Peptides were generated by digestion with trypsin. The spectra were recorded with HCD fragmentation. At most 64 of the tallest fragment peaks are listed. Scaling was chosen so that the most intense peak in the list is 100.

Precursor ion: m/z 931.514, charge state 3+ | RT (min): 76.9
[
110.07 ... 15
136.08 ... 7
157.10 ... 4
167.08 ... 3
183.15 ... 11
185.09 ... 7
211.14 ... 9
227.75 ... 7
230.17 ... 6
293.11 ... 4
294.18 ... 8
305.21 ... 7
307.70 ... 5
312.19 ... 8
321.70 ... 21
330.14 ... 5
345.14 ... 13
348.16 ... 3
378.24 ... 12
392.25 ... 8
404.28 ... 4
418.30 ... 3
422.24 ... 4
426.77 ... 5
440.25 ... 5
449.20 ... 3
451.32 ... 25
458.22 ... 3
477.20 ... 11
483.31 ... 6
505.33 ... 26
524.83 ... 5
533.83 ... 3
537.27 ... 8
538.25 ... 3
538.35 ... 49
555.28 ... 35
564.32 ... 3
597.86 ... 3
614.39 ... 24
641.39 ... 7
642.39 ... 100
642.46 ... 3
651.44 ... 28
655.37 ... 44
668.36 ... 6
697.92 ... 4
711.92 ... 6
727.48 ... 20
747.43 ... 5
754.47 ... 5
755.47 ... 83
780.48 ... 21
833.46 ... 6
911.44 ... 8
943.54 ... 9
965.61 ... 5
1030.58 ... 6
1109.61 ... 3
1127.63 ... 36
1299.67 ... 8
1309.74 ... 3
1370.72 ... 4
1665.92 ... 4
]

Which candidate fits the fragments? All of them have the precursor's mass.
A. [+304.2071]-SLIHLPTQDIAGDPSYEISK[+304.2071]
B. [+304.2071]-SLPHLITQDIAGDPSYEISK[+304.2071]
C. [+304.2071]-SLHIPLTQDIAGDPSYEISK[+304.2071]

C
Matched fragment ions of the b and y series: 24 for A, 23 for B and 27 for C.

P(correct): 99%
Interpreted peaks: 110.07: H immonium, 136.08: Y immonium, 157.10: int. PS-CO, 167.08: int. PS-H2O, 183.15: int. IP-CO, 185.09: int. PS, 211.14: int. IP, 293.11: int. YE, 294.18: int. PLT-H2O, 305.21: intact tag, 312.19: int. PLT, 321.70: b3^2+, 330.14: int. PSY-H2O, 345.14: int. TQD, 348.16: int. PSY, 378.24: b4^2+, 392.25: b1, 426.77: b5^2+, 440.25: int. PLTQ, 451.32: y1, 458.22: int. LTQD, 477.20: int. PSYE, 483.31: b6^2+, 505.33: b2, 524.83: b7-H2O^2+, 533.83: b7^2+, 538.35: y2, 555.28: int. PLTQD, 564.32: y7^2+, 597.86: b8^2+, 614.39: a3, 642.39: b3, 651.44: y3, 655.37: b9^2+, 668.36: int. PLTQDI, 711.92: b10^2+, 727.48: a4, 747.43: b11^2+, 755.47: b4, 780.48: y4, 833.46: b13^2+, 943.54: y5, 965.61: b6, 1030.58: y6, 1109.61: y7-H2O, 1127.63: y7, 1299.67: y9, 1309.74: b9, 1370.72: y10, 1665.92: b13